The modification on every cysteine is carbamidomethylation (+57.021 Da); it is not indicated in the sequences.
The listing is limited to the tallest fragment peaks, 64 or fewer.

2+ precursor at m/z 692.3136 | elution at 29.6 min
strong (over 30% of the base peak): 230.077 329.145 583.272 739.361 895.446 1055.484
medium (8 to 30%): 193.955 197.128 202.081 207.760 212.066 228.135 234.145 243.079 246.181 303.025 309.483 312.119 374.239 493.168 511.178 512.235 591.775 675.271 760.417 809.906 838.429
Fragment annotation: 234.15 [y2 +SK], 512.24 [y4 +YD], 583.27 [y5 +A], 739.36 [y7 +GV], 838.43 [y8 +V], 895.45 [y9 +G], 1055.48 [y10 +C], 230.08 [b2 +ND], 329.15 [b3 +V], 212.07 [b2-H2O], 312.12 [b3-NH3], 202.08 [a2], 228.14 [internal-GVA]
Potential peptides:
  NDVCGVGVAYDSK, very strong
Modified residues: only the fixed ones
Chemical formula: C57H90N16O22S
Calculated mass: 1382.6136 Da
Mass error: -0.7 ppm
Share of listed intensity explained: 67%
Cleavages seen: 8 of 12
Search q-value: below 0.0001
Precursor neutral mass: 1382.613 Da

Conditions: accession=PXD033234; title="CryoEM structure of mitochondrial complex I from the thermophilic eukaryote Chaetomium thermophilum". Sample species: Thermochaetoides thermophila. Proteolysis: trypsin. Precursors were fragmented using HCD; instrument: Orbitrap Fusion Lumos.